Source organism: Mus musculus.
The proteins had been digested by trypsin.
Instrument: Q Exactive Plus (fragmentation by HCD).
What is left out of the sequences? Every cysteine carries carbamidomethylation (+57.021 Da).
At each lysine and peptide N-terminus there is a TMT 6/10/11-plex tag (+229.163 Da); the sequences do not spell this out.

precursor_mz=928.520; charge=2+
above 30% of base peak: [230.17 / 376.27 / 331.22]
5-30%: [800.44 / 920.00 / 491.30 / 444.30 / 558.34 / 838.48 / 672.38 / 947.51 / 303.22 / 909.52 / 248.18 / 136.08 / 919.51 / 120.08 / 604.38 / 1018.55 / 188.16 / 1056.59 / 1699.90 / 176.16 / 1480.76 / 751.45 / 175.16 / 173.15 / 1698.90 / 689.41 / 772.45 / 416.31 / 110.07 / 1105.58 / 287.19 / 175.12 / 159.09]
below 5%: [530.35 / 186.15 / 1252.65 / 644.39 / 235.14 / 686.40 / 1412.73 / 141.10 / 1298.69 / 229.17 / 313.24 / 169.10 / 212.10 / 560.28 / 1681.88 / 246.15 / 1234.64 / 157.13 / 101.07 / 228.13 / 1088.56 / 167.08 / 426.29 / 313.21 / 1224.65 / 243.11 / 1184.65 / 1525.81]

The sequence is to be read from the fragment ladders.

Precursor: m/z 928.520; charge: 2+; neutral mass: 1855.025 Da.

Starting from water plus a proton (19.018), the y series reads from the C-terminus:
y1 376.27: +357.25 = K(+229.16)
y2 491.30: +115.03 = D
y3 604.38: +113.08 = L/I
y4 751.45: +147.07 = F
y5 838.48: +87.03 = S
y6 909.52: +71.04 = A
y7 1056.59: +147.07 = F
y8 1184.65: +128.06 = Q
y9 1298.69: +114.04 = N
y10 1412.73: +114.04 = N
y11 1525.81: +113.08 = L/I
Gap from the last y ion to MH+: 330.22 = T with the terminal +229.16

Reading from the N-terminal end, the b series starts at a proton (1.007):
b1 331.22: +330.21 = T with the terminal +229.16
b2 444.30: +113.08 = L/I
b3 558.34: +114.04 = N
b4 672.38: +114.04 = N
b5 800.44: +128.06 = Q
b6 947.51: +147.07 = F
b7 1018.55: +71.04 = A
b8 1105.58: +87.03 = S
b9 1252.65: +147.07 = F
b11 1480.76: +228.11 = possibly D + L/I, or E + V, or M + P (order not shown)
How far from the last b ion to MH+ minus water? 357.26 = K(+229.16)

The peptide comes out as TLNNQFASFIDK, calculated mass 1855.025 Da. Telling L from I takes more than these masses.

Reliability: 99%
Peak identities: immonium Q 101.07; immonium F 120.08; int(LN) 228.13; whole tag 230.17; int(NQ) 243.11; a1 303.22; b1 331.22; y1 376.27; a2 416.31; b2-H2O 426.29; b2 444.30; y2 491.30; a3 530.35; b3 558.34; y3 604.38; a4 644.39; b4 672.38; y4 751.45; a5 772.45; b5 800.44; y5 838.48; y6 909.52; prec-H2O²⁺ 919.51; prec-NH3²⁺ 920.00; b6 947.51; b7 1018.55; y7 1056.59; b8-NH3 1088.56; b8 1105.58; y8 1184.65; a9 1224.65; b9-H2O 1234.64; b9 1252.65; y9 1298.69; y10 1412.73; b11 1480.76; y11 1525.81